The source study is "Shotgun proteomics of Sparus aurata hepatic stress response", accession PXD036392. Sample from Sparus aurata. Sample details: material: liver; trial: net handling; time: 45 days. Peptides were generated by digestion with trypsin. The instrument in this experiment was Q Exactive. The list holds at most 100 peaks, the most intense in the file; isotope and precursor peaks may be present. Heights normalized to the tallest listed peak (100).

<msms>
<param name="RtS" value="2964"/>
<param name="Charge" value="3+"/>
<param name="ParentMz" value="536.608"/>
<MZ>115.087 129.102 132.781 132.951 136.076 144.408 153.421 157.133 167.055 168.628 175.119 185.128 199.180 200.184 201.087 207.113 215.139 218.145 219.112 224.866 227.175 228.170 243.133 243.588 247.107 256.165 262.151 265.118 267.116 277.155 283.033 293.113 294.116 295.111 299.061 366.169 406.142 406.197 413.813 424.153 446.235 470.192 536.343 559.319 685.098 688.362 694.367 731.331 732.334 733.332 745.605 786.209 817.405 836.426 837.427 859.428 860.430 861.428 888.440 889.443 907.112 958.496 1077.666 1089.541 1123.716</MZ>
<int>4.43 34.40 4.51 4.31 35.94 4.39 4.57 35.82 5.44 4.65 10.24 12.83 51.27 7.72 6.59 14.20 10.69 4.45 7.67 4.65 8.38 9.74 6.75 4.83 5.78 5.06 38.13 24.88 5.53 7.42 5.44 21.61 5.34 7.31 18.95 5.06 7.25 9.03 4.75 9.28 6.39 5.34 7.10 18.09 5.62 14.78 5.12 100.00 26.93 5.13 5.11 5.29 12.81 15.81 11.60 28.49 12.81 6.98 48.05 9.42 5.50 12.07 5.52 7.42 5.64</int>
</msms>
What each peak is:
175.119 → y1
262.151 → y2
731.331 → y6
366.169 → y6^2
859.428 → y7
958.496 → y8
1089.541 → y9
227.175 → b2
199.180 → a2
406.142 → internal EYM-H2O
406.197 → internal IEY
424.153 → internal EYM
470.192 → internal PQED
136.076 → Imm-Y
200.184 → a2+i
732.334 → y6+i
733.332 → y6+2i
860.430 → y7+i
861.428 → y7+2i
Call: IIEYMVKPQEDSR - almost certain
Mods: none; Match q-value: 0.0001; Protein: Formimidoyltransferase-cyclodeaminase (FTCD, A0A671YZ77); Residues: 321-333; Species: Sparus aurata; Neutral mass: 1606.802 Da; Order taken from the database: E3-Y4, P8-D11